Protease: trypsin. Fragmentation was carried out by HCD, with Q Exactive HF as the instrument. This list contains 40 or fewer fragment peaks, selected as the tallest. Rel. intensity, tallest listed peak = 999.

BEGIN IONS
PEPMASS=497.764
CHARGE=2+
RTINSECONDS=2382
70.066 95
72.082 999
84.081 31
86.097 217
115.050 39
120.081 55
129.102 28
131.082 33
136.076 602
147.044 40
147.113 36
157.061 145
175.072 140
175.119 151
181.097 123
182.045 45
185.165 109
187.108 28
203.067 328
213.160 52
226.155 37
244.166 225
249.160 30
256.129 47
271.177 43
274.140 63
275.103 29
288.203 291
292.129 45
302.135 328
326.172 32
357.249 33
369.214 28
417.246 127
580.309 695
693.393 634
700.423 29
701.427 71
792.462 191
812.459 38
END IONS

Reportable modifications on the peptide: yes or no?
Nope.

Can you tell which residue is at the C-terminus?
It is arginine (R).

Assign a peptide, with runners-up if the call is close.
SDVLYELR
Probability correct: 99%

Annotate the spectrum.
{"72.082": "immonium V", "86.097": "immonium L/I", "136.076": "immonium Y", "175.072": "a2", "175.119": "y1", "185.165": "int(VL-CO)", "203.067": "b2", "213.160": "int(VL)", "271.177": "y2-NH3", "274.140": "a3", "288.203": "y2", "302.135": "b3", "417.246": "y3", "580.309": "y4", "693.393": "y5", "792.462": "y6"}

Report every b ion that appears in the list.
b2 and b3.

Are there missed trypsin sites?
No, none.

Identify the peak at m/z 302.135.
Assignment for m/z 302.135: b3, i.e. the first 3 residues (SDV), charge 1+.

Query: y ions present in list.
y1, y2, y3, y4, y5 and y6.